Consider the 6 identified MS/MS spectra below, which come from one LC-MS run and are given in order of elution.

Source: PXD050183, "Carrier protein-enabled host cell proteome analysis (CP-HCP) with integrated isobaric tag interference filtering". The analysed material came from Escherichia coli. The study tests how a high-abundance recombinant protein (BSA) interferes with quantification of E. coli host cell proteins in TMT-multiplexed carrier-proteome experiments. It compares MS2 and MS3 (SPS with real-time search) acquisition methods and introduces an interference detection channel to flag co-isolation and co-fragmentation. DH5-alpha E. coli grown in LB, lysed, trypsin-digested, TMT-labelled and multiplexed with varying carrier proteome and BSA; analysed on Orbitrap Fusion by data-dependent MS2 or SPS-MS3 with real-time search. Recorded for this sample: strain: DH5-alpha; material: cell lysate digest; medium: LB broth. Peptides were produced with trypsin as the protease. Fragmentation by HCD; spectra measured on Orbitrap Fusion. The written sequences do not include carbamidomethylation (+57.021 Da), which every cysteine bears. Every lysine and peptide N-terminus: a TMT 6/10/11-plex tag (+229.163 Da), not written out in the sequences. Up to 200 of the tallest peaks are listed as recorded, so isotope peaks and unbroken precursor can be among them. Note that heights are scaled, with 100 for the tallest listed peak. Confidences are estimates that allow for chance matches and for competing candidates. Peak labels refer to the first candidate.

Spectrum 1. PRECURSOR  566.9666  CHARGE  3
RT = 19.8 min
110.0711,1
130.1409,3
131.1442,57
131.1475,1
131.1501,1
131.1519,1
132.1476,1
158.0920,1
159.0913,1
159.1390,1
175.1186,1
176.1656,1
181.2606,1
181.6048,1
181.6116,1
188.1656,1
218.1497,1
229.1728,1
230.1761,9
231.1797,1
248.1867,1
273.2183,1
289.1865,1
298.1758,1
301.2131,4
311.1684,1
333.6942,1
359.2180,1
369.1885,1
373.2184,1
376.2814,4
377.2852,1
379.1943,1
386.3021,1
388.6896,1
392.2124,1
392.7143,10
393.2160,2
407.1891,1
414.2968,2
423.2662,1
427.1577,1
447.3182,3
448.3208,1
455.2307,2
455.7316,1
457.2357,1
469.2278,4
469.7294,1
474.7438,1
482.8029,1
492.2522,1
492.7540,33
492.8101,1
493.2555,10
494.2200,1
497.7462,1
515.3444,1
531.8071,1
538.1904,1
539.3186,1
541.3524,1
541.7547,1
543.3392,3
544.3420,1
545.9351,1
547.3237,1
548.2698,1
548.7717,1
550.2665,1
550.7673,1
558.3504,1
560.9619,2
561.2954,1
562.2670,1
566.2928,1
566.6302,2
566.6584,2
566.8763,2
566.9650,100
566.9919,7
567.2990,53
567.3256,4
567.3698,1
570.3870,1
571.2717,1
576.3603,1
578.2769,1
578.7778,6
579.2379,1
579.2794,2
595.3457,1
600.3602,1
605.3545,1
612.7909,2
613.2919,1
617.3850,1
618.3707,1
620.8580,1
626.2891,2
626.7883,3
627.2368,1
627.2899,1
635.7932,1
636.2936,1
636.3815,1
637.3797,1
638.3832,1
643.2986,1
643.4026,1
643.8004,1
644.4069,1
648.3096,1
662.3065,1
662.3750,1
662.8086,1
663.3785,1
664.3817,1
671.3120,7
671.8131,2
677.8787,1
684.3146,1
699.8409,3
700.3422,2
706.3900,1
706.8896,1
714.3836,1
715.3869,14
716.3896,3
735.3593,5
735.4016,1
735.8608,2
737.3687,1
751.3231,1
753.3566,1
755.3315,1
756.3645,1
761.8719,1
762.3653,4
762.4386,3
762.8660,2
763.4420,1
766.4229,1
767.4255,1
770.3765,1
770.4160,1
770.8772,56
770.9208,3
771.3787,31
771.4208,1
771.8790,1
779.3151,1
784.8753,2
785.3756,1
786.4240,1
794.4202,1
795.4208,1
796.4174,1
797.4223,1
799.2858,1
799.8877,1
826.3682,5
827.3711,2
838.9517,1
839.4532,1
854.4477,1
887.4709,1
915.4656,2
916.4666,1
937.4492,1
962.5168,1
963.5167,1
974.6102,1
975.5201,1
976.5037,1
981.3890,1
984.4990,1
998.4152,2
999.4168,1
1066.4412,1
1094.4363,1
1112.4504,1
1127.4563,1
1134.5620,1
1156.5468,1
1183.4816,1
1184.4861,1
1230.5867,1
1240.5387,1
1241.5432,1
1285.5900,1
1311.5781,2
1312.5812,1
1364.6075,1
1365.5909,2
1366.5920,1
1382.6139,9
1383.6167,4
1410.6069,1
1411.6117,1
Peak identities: 376.2814: y1 | 447.3182: y2 | 576.3603: y3 | 762.4386: y4 | 457.2357: y5++ | 984.4990: y6 | 492.7540: y6++ | 550.2665: y7++ | 1156.5468: y8 | 578.7778: y8++ | 1285.5900: y9 | 643.2986: y9++ | 699.8409: y10++ | 301.2131: b1 | 414.2968: b2 | 543.3392: b3 | 600.3602: b4 | 715.3869: b5 | 786.4240: b6 | 937.4492: b7 | 558.3504: y3-H2O | 541.7547: y7-NH3++ | 273.2183: a1 | 386.3021: a2 | 515.3444: a3 | 560.9619: prec-H2O+++ | 566.9650: prec+++ | 538.1904: AE[+21.9819]WE internal | 159.0913: W immonium | 130.1409: tag reporter | 131.1442: tag reporter | 131.1475: tag reporter | 131.1501: tag reporter | 131.1519: tag reporter | 377.2852: y1 isotope | 448.3208: y2 isotope | 493.2555: y6++ isotope | 544.3420: b3 isotope | 550.7673: y7++ isotope | 561.2954: prec-H2O+++ isotope | 567.2990: prec+++ isotope | 579.2794: y8++ isotope | 643.8004: y9++ isotope | 700.3422: y10++ isotope | 716.3896: b5 isotope | 763.4420: y4 isotope
Top hit: ALEGDAEWEAK with a sodium ion in place of a proton (+21.982 Da) (unlocalised) (confidence 90%)

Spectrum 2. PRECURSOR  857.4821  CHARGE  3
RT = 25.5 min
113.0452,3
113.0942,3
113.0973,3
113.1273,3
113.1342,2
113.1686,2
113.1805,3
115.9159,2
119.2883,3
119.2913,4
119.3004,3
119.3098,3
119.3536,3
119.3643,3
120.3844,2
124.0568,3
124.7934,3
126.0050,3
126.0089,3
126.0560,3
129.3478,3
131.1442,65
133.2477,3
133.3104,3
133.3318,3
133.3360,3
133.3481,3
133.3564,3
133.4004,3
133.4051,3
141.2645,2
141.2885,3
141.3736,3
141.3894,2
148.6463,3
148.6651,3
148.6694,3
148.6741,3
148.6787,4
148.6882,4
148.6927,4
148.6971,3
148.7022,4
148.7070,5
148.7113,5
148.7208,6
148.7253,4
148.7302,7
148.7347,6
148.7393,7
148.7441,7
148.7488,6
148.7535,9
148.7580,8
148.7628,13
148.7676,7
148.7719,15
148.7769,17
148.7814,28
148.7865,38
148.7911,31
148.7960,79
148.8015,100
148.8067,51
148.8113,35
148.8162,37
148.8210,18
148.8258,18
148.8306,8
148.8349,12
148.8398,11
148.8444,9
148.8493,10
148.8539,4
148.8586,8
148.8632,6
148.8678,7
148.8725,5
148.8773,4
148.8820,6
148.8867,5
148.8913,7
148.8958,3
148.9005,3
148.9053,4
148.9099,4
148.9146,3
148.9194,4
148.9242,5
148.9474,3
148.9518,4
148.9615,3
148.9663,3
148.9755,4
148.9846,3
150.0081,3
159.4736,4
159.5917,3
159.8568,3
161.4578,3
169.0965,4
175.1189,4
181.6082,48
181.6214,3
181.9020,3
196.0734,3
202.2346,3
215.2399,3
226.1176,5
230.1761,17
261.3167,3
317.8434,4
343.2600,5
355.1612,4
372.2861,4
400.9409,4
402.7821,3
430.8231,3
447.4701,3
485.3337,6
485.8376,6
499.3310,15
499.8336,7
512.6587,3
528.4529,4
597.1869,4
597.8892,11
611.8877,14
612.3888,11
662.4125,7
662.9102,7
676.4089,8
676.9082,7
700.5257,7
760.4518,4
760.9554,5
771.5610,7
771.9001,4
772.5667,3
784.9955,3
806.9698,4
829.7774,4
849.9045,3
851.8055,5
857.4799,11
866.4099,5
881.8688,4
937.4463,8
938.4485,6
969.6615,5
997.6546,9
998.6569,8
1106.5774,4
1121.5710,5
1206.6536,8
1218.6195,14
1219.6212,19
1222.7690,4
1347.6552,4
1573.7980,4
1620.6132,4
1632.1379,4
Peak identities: 175.1189: y1 | 866.4099: y8 | 937.4463: y9 | 1121.5710: y11 | 1218.6195: y12 | 1347.6552: y13 | 343.2600: b1 | 700.5257: b2 | 771.5610: b3 | 997.6546: b5 | 499.3310: b5++ | 1222.7690: b7 | 611.8877: b7++ | 676.4089: b8++ | 760.4518: b10++ | 969.6615: a5 | 131.1442: tag reporter | 499.8336: b5++ isotope | 612.3888: b7++ isotope | 676.9082: b8++ isotope | 760.9554: b10++ isotope | 772.5667: b3 isotope | 938.4485: y9 isotope | 998.6569: b5 isotope | 1219.6212: y12 isotope
Top hit: LKAPEPQEPALAANSQSFGR picked at isotope +1 (confidence 90%)
Molecular formula: C108[13C]8H187N29[15N]2O34

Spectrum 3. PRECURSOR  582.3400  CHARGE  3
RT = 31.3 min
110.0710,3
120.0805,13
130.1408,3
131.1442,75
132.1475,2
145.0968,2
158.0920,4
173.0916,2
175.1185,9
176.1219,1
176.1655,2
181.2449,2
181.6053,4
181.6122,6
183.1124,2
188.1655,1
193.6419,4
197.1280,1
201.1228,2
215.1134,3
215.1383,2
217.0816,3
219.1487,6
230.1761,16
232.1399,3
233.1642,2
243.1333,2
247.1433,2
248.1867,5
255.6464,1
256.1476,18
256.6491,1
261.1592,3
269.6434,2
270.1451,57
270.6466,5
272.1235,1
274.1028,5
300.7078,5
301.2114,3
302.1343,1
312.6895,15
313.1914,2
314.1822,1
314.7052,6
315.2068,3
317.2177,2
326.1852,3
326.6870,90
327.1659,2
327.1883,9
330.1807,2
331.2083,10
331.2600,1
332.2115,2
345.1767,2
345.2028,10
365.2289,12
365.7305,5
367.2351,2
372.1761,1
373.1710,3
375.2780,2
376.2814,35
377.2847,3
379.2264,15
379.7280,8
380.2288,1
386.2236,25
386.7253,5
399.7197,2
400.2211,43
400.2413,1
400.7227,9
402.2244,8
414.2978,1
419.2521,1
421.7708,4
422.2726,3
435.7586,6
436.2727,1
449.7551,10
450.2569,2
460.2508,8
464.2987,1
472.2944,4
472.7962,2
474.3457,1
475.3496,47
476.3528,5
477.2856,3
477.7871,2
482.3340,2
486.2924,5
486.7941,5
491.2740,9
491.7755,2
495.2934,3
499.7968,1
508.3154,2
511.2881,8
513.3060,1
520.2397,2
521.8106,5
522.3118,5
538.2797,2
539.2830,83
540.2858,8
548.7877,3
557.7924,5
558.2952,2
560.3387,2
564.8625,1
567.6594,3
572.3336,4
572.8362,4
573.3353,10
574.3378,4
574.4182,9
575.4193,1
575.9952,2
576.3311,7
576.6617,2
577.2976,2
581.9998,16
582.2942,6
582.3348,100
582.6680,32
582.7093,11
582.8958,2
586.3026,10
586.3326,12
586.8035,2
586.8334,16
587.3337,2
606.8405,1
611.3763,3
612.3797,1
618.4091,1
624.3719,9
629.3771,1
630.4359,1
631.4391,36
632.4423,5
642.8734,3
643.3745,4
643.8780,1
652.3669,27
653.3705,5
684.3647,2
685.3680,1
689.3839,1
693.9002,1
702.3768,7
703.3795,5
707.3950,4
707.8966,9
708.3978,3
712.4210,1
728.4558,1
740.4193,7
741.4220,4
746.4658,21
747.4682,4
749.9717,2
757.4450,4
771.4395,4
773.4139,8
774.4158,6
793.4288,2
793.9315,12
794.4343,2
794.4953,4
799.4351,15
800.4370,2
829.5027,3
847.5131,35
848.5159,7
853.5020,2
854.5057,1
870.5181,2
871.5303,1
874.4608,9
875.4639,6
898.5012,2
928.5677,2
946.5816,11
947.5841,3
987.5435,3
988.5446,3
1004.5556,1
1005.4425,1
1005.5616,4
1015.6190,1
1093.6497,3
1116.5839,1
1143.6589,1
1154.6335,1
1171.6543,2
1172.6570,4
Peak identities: 175.1185: y1 | 232.1399: y2 | 331.2083: y3 | 460.2508: y4 | 573.3353: y5 | 702.3768: y6 | 773.4139: y7 | 874.4608: y8 | 987.5435: y9 | 1116.5839: y10 | 193.6419: b1++ | 314.7052: b3++ | 757.4450: b4 | 379.2264: b4++ | 870.5181: b5 | 435.7586: b5++ | 486.2924: b6++ | 521.8106: b7++ | 1171.6543: b8 | 586.3326: b8++ | 642.8734: b9++ | 707.3950: b10++ | 158.0920: y1-NH3 | 215.1134: y2-NH3 | 314.1822: y3-NH3 | 684.3647: y6-H2O | 482.3340: b2-NH3 | 611.3763: b3-NH3 | 740.4193: b4-NH3 | 853.5020: b5-NH3 | 477.2856: b6-H2O++ | 1154.6335: b8-NH3 | 1143.6589: a8 | 575.9952: prec-H2O+++ | 576.3311: prec-NH3+++ | 581.9998: prec+++ | 130.1408: tag reporter | 131.1442: tag reporter | 132.1475: tag reporter isotope | 176.1219: y1 isotope | 315.2068: b3++ isotope | 332.2115: y3 isotope | 379.7280: b4++ isotope | 380.2288: b4++ 2nd isotope | 477.7871: b6-H2O++ isotope | 486.7941: b6++ isotope | 522.3118: b7++ isotope | 574.3378: y5 isotope | 576.6617: prec-NH3+++ isotope | 582.3348: prec+++ isotope | 582.6680: prec+++ 2nd isotope | 586.8334: b8++ isotope | 587.3337: b8++ 2nd isotope | 612.3797: b3-NH3 isotope | 643.3745: b9++ isotope | 643.8780: b9++ 2nd isotope | 685.3680: y6-H2O isotope | 703.3795: y6 isotope | 707.8966: b10++ isotope | 708.3978: b10++ 2nd isotope | 741.4220: b4-NH3 isotope | 774.4158: y7 isotope | 854.5057: b5-NH3 isotope | 875.4639: y8 isotope | 988.5446: y9 isotope | 1172.6570: b8 isotope
Top hit: RIEEITAEIEVGR picked at isotope +1 (confidence 99%)
Molecular formula: C72[13C]4H131N20[15N]O25

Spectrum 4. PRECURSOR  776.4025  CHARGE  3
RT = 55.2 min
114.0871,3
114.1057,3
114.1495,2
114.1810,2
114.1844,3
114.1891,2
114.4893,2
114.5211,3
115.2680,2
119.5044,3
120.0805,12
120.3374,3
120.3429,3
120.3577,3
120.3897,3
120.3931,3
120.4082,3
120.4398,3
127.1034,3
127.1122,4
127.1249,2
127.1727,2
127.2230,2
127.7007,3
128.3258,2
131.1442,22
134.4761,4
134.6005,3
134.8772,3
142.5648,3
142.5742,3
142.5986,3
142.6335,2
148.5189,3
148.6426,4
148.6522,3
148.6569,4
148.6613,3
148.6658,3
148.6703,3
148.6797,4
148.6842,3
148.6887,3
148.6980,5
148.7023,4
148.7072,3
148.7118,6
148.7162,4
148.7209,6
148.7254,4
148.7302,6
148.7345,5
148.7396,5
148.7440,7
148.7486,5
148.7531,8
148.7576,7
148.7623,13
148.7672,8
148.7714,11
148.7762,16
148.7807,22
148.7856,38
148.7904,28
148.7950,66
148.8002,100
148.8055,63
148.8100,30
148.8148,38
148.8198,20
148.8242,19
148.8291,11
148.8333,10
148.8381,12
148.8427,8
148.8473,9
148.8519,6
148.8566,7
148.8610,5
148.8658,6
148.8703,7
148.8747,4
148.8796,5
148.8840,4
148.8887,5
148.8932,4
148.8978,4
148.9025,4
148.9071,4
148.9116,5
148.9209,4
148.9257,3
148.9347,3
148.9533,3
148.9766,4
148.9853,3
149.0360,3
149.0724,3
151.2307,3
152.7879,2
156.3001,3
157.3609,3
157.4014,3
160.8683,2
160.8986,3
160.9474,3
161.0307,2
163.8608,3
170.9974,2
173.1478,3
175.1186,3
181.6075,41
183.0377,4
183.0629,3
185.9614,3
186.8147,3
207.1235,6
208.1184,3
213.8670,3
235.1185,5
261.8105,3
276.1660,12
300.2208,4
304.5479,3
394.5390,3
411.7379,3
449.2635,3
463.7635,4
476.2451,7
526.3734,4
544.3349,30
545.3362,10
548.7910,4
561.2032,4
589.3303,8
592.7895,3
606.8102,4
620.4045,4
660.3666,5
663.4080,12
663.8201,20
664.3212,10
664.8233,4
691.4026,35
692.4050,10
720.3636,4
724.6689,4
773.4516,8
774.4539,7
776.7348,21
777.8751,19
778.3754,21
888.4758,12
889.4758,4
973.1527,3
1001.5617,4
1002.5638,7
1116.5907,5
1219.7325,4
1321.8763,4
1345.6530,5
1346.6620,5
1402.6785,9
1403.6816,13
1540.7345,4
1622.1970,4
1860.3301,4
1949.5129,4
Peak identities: 175.1186: y1 | 276.1660: y2 | 476.2451: y4 | 589.3303: y5 | 660.3666: y6 | 773.4516: y7 | 888.4758: y8 | 1001.5617: y9 | 1116.5907: y10 | 1345.6530: y12 | 1402.6785: y13 | 544.3349: b3 | 691.4026: b4 | 548.7910: b8++ | 663.8201: b10++ | 720.3636: b11++ | 120.0805: F immonium | 127.1249: tag reporter | 131.1442: tag reporter | 545.3362: b3 isotope | 664.3212: b10++ isotope | 664.8233: b10++ 2nd isotope | 692.4050: b4 isotope | 774.4539: y7 isotope | 889.4758: y8 isotope | 1346.6620: y12 isotope | 1403.6816: y13 isotope
Top hit: VTNFPHGNDDIDIALAETR (confidence 99%)
Molecular formula: C98[13C]4H160N27[15N]O34

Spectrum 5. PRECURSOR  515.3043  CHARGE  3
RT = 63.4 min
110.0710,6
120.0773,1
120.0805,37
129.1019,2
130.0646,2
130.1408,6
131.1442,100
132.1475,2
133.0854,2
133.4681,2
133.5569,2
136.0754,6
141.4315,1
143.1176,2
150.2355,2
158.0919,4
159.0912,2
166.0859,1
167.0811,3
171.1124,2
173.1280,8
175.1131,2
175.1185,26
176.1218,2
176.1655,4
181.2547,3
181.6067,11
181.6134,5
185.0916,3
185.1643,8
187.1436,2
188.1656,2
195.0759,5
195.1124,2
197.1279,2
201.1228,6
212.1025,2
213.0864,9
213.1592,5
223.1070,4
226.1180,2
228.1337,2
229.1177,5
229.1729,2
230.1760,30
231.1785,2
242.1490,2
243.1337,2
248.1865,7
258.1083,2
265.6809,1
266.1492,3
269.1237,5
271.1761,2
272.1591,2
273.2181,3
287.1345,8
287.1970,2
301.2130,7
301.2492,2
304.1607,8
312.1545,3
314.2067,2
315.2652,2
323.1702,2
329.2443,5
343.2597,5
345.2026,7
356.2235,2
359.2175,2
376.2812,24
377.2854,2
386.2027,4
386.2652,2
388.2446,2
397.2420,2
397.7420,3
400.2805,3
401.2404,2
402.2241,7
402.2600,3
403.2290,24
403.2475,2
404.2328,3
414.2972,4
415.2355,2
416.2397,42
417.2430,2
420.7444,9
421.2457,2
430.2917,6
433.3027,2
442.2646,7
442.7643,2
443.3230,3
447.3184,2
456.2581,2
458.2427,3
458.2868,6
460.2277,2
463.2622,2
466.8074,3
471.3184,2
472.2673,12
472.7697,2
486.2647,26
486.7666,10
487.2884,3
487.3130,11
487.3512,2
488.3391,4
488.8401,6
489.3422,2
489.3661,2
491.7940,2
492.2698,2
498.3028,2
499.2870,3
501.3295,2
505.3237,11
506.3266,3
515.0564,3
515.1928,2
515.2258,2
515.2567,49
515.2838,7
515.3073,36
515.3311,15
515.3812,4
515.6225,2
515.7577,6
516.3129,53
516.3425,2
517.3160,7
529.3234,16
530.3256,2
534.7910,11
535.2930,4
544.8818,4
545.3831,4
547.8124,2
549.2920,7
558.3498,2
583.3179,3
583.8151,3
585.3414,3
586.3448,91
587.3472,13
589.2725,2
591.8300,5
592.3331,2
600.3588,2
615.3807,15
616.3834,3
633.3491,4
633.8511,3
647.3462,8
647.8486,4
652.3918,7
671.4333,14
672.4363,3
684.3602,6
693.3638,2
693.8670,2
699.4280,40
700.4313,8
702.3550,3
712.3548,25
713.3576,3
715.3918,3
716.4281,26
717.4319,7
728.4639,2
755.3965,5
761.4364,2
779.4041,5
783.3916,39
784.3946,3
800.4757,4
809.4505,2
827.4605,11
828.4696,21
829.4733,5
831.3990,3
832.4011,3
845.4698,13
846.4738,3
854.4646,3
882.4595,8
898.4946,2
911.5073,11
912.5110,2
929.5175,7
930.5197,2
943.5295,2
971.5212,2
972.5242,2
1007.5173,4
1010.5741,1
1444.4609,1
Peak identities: 175.1185: y1 | 304.1607: y2 | 403.2290: y3 | 615.3807: y5 | 716.4281: y6 | 845.4698: y7 | 415.2355: y11+++ | 301.2130: b1 | 416.2397: b2 | 529.3234: b3 | 586.3448: b4 | 699.4280: b5 | 828.4696: b6 | 929.5175: b7 | 158.0919: y1-NH3 | 287.1345: y2-NH3 | 386.2027: y3-NH3 | 498.3028: y4-H2O | 499.2870: y4-NH3 | 827.4605: y7-H2O | 911.5073: b7-H2O | 1010.5741: b8-H2O | 273.2181: a1 | 388.2446: a2 | 501.3295: a3 | 558.3498: a4 | 671.4333: a5 | 800.4757: a6 | 143.1176: LG-CO internal | 171.1124: LG internal | 173.1280: TV-CO internal | 185.1643: VI-CO internal | 201.1228: TV internal | 213.1592: VI internal | 229.1177: DL internal | 243.1337: LE internal | 314.2067: TVI internal | 130.1408: tag reporter | 131.1442: tag reporter | 132.1475: tag reporter isotope | 176.1218: y1 isotope | 404.2328: y3 isotope | 417.2430: b2 isotope | 530.3256: b3 isotope | 587.3472: b4 isotope | 616.3834: y5 isotope | 672.4363: a5 isotope | 700.4313: b5 isotope | 717.4319: y6 isotope | 829.4733: b6 isotope | 846.4738: y7 isotope | 912.5110: b7-H2O isotope | 930.5197: b7 isotope
Top hit: ADLGLETVIVER (confidence 99%)
Molecular formula: C65[13C]4H119N16[15N]O22

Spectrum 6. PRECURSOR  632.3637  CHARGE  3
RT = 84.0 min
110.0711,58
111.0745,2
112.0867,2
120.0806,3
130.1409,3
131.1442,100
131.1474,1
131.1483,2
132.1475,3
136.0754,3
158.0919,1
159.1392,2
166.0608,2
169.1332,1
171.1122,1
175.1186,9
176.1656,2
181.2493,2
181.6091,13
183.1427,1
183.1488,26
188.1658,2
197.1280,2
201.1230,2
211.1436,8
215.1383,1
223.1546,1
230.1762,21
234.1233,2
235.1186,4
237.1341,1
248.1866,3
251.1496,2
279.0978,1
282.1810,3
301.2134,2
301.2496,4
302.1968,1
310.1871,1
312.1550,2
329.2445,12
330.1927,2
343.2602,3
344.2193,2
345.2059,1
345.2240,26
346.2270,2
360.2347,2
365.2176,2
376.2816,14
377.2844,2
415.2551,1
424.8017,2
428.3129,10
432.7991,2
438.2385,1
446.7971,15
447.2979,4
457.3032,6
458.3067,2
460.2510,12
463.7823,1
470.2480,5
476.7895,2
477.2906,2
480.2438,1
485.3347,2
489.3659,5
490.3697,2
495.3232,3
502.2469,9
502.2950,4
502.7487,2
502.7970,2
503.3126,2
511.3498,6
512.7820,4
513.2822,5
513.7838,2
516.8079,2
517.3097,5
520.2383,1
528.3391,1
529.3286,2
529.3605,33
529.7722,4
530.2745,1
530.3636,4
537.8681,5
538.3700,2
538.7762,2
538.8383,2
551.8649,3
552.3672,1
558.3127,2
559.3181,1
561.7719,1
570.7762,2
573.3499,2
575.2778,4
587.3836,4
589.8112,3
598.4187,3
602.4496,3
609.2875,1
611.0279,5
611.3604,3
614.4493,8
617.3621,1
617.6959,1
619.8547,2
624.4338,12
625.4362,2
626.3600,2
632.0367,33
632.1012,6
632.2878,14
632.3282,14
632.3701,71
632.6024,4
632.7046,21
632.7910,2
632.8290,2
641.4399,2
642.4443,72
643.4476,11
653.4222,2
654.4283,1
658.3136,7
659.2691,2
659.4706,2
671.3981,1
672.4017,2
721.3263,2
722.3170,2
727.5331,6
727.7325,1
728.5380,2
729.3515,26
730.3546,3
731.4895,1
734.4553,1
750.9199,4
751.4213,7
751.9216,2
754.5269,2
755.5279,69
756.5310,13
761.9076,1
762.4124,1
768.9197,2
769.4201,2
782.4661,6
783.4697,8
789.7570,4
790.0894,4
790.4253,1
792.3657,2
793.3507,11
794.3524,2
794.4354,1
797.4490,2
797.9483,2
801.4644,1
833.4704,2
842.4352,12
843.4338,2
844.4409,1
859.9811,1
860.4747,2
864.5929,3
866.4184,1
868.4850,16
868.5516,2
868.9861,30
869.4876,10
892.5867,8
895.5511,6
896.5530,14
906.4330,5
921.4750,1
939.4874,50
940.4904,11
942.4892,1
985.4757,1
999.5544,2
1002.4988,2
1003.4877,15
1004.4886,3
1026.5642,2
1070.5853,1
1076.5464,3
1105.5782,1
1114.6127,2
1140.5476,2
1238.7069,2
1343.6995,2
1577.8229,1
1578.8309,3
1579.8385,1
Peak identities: 175.1186: y1 | 345.2240: y3 | 460.2510: y4 | 575.2778: y5 | 722.3170: y6 | 793.3507: y7 | 906.4330: y8 | 1003.4877: y9 | 502.2469: y9++ | 1140.5476: y10 | 570.7762: y10++ | 329.2445: b1 | 428.3129: b2 | 529.3605: b3 | 642.4443: b4 | 755.5279: b5 | 892.5867: b6 | 446.7971: b6++ | 495.3232: b7++ | 551.8649: b8++ | 587.3836: b9++ | 158.0919: y1-NH3 | 658.3136: y6-CH4SO | 729.3515: y7-CH4SO | 842.4352: y8-CH4SO | 939.4874: y9-CH4SO | 985.4757: y9-H2O | 470.2480: y9-CH4SO++ | 1076.5464: y10-CH4SO | 538.7762: y10-CH4SO++ | 561.7719: y10-H2O++ | 511.3498: b3-H2O | 624.4338: b4-H2O | 301.2496: a1 | 614.4493: a4 | 727.5331: a5 | 864.5929: a6 | 611.0279: prec-CH4SO+++ | 626.3600: prec-H2O+++ | 171.1122: GL internal | 183.1488: PI-CO internal | 197.1280: TL-H2O internal | 201.1230: VT internal | 211.1436: PI internal | 215.1383: TL internal | 223.1546: IH-CO internal | 235.1186: HP internal | 251.1496: IH internal | 282.1810: PIA internal | 659.2691: PIAM[+15.9949]DD internal | 110.0711: H immonium | 112.0867: R-NH3 immonium | 130.1409: tag reporter | 131.1442: tag reporter | 131.1474: tag reporter | 131.1483: tag reporter | 111.0745: H immonium isotope | 132.1475: tag reporter isotope | 346.2270: y3 isotope | 447.2979: b6++ isotope | 502.7487: y9++ isotope | 530.3636: b3 isotope | 552.3672: b8++ isotope | 611.3604: prec-CH4SO+++ isotope | 625.4362: b4-H2O isotope | 643.4476: b4 isotope | 728.5380: a5 isotope | 730.3546: y7-CH4SO isotope | 756.5310: b5 isotope | 794.3524: y7 isotope | 843.4338: y8-CH4SO isotope | 844.4409: y8-CH4SO 2nd isotope | 940.4904: y9-CH4SO isotope | 1004.4886: y9 isotope
Top hit: VVTLIHPIAM[+15.9949]DDGLR (confidence 99%)
Molecular formula: C81[13C]4H144N21[15N]O24S